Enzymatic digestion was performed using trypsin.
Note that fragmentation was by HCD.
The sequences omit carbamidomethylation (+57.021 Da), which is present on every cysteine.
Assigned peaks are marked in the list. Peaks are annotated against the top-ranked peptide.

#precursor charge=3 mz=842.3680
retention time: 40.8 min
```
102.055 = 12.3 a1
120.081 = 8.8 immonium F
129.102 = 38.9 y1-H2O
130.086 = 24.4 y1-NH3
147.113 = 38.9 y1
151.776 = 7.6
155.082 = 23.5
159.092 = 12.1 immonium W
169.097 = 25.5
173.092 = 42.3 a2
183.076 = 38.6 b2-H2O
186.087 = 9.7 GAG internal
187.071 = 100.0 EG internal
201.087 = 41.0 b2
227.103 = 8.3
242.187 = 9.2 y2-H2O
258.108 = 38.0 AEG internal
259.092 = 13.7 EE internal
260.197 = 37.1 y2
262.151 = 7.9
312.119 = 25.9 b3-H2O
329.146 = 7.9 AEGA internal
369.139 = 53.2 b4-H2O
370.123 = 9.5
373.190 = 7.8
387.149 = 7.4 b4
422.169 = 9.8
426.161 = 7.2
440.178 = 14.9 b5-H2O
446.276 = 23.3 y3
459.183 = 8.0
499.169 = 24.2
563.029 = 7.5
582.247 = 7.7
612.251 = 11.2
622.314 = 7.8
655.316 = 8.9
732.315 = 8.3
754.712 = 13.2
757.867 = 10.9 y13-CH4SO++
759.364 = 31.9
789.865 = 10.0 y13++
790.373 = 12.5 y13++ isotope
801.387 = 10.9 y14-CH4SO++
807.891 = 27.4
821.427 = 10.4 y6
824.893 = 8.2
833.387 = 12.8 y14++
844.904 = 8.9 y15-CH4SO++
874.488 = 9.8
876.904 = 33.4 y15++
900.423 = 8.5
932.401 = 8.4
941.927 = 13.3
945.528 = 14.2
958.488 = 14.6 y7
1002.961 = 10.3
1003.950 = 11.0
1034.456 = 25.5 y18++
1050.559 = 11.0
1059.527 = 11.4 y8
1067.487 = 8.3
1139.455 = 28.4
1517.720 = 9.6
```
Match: EAEGAGEESSGVDTM(ox)THNNFWLK (prob. 99%)
Matched intensity: 65% | Backbone bonds with an ion: 12 of 22 | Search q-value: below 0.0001 | Protein match: Sorting nexin-4 (SNX4, O95219) | Organism: Homo sapiens | Observed mass: 2524.082 Da | Residues whose order the peaks leave open: E1-A2, E3-G4, G6-E8, G11-M15, N18-F20